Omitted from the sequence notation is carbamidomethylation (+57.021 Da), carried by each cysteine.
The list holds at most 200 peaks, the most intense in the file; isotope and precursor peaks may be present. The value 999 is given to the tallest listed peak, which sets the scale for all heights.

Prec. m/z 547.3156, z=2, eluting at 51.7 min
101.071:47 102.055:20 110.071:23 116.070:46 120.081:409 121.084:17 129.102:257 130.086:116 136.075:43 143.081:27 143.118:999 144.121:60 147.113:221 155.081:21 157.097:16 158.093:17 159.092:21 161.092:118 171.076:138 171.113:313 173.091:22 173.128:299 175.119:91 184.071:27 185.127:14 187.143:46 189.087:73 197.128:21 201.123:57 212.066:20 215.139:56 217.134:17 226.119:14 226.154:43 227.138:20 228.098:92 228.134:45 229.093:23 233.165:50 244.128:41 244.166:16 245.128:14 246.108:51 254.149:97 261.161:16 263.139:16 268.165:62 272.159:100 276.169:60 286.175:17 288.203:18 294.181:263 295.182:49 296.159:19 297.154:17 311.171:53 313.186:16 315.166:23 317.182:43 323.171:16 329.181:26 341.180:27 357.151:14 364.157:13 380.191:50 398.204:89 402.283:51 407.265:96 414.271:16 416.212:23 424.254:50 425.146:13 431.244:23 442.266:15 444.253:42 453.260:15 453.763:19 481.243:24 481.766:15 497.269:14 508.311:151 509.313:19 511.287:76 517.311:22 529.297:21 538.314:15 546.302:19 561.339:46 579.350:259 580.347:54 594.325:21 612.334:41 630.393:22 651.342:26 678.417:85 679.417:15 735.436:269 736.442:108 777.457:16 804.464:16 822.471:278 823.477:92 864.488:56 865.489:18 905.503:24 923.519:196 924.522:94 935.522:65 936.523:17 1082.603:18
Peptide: GLTSGVATLFK
Confidence: almost certain, 99%
Mods: none
Molecular formula: C50H84N12O15
Calculated mass: 1092.6179 Da
Precursor mass error: -1.2 ppm
Explained intensity: 75%
Measured neutral mass: 1092.617 Da
Order taken from the database: G1-L2
Assignments: 143.118 is a2, 120.081 is Imm-F, 171.113 is b2, 822.471 is y8, 735.436 is y7, 294.181 is y2, 579.350 is y5, 129.102 is y1-H2O, 147.113 is y1, 923.519 is y9, 508.311 is y4, 171.076 is TS-H2O internal, 161.092 is TS-CO internal, 130.086 is y1-NH3, 736.442 is y7 isotope, 272.159 is b3, 254.149 is b3-H2O, 407.265 is y3, 924.522 is y9 isotope, 228.098 is TSG-H2O internal, 823.477 is y8 isotope, 398.204 is b5-H2O, 678.417 is y6, 189.087 is TS internal, 268.165 is ATL-H2O internal, 144.121 is a2 isotope, 276.169 is y2-H2O, 215.139 is LT internal, 246.108 is TSG internal, 233.165 is LF-CO internal, 295.182 is y2 isotope, 187.143 is LT-CO internal, 561.339 is y5-H2O, 228.134 is GVA internal, 244.128 is SGV internal, 341.180 is b4-H2O, 329.181 is GVAT internal, 905.503 is y9-H2O, 315.166 is SGVA internal, 416.212 is b5, 173.091 is AT internal, 197.128 is LT-H2O internal, 155.081 is AT-H2O internal, 509.313 is y4 isotope, 121.084 is Imm-F isotope, 286.175 is ATL internal, 244.166 is a3, 261.161 is LF internal, 804.464 is y8-H2O, 157.097 is GV internal, 679.417 is y6 isotope, 453.260 is y9-H2O++, 538.314 is p-H2O++, 497.269 is b6-H2O, 226.119 is SGV-H2O internal

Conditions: Peptides were produced with trypsin as the protease. These are HCD spectra acquired on Q Exactive HF.